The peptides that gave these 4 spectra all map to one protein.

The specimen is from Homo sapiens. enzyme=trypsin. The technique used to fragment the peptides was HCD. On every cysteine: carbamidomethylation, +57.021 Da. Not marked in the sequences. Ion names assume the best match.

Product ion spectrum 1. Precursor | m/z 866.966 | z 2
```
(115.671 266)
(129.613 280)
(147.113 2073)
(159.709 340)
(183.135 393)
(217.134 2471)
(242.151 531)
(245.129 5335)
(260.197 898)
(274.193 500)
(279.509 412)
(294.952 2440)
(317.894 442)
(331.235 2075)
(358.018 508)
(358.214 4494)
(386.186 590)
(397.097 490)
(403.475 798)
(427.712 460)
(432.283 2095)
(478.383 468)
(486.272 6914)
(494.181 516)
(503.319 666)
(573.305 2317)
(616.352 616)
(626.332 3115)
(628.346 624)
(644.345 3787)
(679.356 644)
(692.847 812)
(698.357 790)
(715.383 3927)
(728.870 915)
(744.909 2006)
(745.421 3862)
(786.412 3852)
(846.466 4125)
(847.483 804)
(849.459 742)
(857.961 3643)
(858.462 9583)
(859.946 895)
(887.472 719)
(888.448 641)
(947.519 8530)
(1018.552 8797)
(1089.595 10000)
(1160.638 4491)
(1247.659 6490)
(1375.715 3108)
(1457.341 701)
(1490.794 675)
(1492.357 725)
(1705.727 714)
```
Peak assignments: 147.11 y1+ | 260.20 y2+ | 331.24 y3+ | 432.28 y4+ | 503.32 y5+ | 745.42 y7+ | 846.47 y8+ | 947.52 y9+ | 1018.55 y10+ | 1089.60 y11+ | 1160.64 y12+ | 1247.66 y13+ | 1375.72 y14+ | 744.91 y15++ | 245.13 b2+ | 358.21 b3+ | 486.27 b4+ | 573.31 b5+ | 644.35 b6+ | 715.38 b7+ | 786.41 b8+ | 887.47 b9+ | 679.36 y14-H2O++ | 626.33 b6-H2O+ | 698.36 b7-NH3+ | 217.13 a2+ | 857.96 parent-H2O++ | 858.46 parent-NH3++ | 242.15 int. LQ
Sequences that fit:
1. PFLQSAAATTNQATALK | 99%

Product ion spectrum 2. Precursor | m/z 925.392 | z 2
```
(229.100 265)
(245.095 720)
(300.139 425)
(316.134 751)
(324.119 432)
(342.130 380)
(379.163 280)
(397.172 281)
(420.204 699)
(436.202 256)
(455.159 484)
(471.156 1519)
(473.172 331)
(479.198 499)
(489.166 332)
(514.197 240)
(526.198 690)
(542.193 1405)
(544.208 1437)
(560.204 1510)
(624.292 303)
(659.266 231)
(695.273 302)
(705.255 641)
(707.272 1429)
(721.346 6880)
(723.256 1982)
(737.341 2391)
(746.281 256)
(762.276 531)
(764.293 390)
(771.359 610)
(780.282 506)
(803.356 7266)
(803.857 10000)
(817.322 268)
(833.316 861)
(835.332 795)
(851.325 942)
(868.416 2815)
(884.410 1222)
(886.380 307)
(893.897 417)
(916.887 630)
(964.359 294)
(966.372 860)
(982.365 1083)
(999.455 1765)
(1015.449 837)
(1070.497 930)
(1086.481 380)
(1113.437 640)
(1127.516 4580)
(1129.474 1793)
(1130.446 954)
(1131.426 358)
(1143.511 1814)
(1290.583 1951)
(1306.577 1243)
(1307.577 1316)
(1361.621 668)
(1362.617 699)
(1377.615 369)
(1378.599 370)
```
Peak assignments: 420.20 y4+ | 624.29 y6+ | 721.35 y7+ | 868.42 y8+ | 999.46 y9+ | 1070.50 y10+ | 1127.52 y11+ | 1290.58 y12+ | 1361.62 y13+ | 803.36 y15++ | 342.13 b3+ | 489.17 b4+ | 560.20 b5+ | 780.28 b7+ | 851.33 b8+ | 982.37 b9+ | 771.36 y15-CH4SO++ | 324.12 b3-H2O+ | 471.16 b4-H2O+ | 542.19 b5-H2O+ | 659.27 b6-CH4SO+ | 705.26 b6-H2O+ | 762.28 b7-H2O+ | 833.32 b8-H2O+ | 964.36 b9-H2O+ | 916.89 parent-NH3++ | 245.10 int. PM(ox) | 316.13 int. PM(ox)A | 479.20 int. PM(ox)AY | 803.86 y15++ isotope | 1362.62 y13+ isotope
Sequences that fit:
1. EDPM(ox)AYGAMFPGFGGMR | 99%

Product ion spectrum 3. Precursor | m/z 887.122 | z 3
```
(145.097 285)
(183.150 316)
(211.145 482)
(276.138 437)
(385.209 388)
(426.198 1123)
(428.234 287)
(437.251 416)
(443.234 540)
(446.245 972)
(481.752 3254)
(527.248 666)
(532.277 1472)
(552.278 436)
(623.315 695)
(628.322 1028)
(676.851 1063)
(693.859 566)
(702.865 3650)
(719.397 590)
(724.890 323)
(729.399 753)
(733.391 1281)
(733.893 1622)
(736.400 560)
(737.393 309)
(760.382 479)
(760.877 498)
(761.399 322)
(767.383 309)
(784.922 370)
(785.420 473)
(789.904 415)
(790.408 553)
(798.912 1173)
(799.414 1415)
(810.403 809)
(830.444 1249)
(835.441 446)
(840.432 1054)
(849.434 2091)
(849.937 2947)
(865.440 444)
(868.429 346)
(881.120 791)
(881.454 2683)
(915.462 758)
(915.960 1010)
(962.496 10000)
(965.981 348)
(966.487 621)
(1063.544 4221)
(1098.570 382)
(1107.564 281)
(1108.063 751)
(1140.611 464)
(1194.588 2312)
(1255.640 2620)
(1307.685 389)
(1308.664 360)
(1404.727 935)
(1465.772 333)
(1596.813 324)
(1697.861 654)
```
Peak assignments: 437.25 y3+ | 552.28 y4+ | 623.32 y5+ | 736.40 y6+ | 865.44 y7+ | 962.50 y8+ | 481.75 y8++ | 1063.54 y9+ | 532.28 y9++ | 1194.59 y10+ | 1404.73 y12+ | 702.87 y12++ | 760.38 y13++ | 915.46 y17++ | 965.98 y18++ | 1107.56 y21++ | 276.14 b2+ | 446.25 b4+ | 729.40 b7+ | 830.44 b8+ | 1140.61 b12+ | 1255.64 b13+ | 628.32 b13++ | 676.85 b14++ | 1465.77 b15+ | 733.39 b15++ | 1596.81 b16+ | 798.91 b16++ | 1697.86 b17+ | 849.43 b17++ | 693.86 y12-H2O++ | 428.23 b4-H2O+ | 789.90 b16-H2O++ | 840.43 b17-H2O++ | 881.12 parent-H2O+++ | 881.45 parent-NH3+++ | 183.15 int. LP-CO | 211.15 int. LP | 385.21 int. PSVT | 426.20 int. PAAAD | 443.23 int. PLMT | 733.89 b15++ isotope | 760.88 y13++ isotope | 790.41 b16-H2O++ isotope | 799.41 b16++ isotope | 849.94 b17++ isotope | 915.96 y17++ isotope | 966.49 y18++ isotope
Sequences that fit:
1. M(ox)KGLPSVTPAAADPLMTPELADVYR | 99%

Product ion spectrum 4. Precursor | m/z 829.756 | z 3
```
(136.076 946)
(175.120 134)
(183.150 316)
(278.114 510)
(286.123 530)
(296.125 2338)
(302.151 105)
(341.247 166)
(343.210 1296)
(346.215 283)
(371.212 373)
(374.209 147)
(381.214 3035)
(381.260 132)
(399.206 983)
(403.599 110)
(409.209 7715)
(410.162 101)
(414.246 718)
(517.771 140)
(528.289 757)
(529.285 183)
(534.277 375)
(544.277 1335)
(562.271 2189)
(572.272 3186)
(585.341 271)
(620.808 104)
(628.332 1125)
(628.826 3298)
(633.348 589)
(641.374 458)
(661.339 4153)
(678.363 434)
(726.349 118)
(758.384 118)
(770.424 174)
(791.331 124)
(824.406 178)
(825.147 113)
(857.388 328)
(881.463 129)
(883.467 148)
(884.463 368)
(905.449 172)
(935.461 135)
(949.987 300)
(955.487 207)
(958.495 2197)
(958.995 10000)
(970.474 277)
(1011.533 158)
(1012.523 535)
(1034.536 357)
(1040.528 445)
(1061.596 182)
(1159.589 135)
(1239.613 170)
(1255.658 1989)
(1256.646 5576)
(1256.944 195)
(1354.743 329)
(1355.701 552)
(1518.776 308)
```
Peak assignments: 175.12 y1+ | 343.21 y3+ | 414.25 y4+ | 528.29 y5+ | 641.37 y6+ | 883.47 y8+ | 1011.53 y10+ | 1255.66 y12+ | 628.33 y12++ | 881.46 y16++ | 958.50 y18++ | 296.13 b3+ | 409.21 b4+ | 572.27 b5+ | 726.35 b7+ | 857.39 b8+ | 970.47 b9+ | 949.99 y18-NH3++ | 278.11 b3-H2O+ | 381.21 a4+ | 544.28 a5+ | 286.12 int. PGM | 302.15 int. PFG | 374.21 int. PLY | 399.21 int. PGML | 562.27 int. PGMLY | 661.34 int. PGMLYV | 136.08 imm Y
Sequences that fit:
1. (pyro)-QSPLYPGMLYVPFGANQLNAPAR | 99%

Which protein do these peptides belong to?
Ameloblastin (AMBN, Q9NP70).

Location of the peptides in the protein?
PFLQSAAATTNQATALK (125-141), QSPLYPGMLYVPFGANQLNAPAR (234-256), EDPMAYGAMFPGFGGMR (270-286), MKGLPSVTPAAADPLMTPELADVYR (372-396).

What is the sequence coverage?
Sequence coverage: 82/447 residues, 18%.